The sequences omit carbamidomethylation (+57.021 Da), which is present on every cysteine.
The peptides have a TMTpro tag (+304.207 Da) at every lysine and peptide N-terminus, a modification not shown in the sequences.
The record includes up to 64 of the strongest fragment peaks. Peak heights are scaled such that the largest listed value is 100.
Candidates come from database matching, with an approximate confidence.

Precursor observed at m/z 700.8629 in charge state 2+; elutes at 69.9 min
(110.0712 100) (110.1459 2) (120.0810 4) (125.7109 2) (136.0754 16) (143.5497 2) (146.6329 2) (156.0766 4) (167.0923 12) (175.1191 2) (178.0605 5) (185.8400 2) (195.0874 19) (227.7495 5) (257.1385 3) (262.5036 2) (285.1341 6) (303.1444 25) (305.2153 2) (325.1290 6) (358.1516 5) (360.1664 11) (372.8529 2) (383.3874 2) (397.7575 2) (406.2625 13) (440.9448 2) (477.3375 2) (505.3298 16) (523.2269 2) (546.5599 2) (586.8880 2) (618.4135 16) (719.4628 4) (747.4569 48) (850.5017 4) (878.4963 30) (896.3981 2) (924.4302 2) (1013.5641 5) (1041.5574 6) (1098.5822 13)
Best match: TVLEMYGHF - very high, 99%
Modifications: only the fixed ones
Bond coverage: 7 of 8
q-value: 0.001
Protein: Inositol hexakisphosphate and diphosphoinositol-pentakisphosphate kinase 2 (PPIP5K2, O43314)
Location: 464-472
Species: Homo sapiens
Measured neutral mass: 1399.711 Da
Termini: one end was not made by the enzyme
Order not fixed by the main ion series: H8-F9
Ions assigned:
imm H	110.0712
imm F	120.0810
imm Y	136.0754
GH-CO internal	167.0923
GH internal	195.0874
y2-H2O	285.1341
y2	303.1444
cleaved tag	305.2153
YGH internal	358.1516
y3	360.1664
b1	406.2625
a2	477.3375
b2	505.3298
y4	523.2269
b3	618.4135
a4	719.4628
b4	747.4569
a5	850.5017
b5	878.4963
y7	896.3981
a6	1013.5641
b6	1041.5574
b7	1098.5822

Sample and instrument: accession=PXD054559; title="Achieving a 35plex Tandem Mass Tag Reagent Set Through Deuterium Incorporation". Sample organism: Homo sapiens. Sample details: material: cells. The protein sample was treated with trypsin for digestion. Acquired with HCD fragmentation.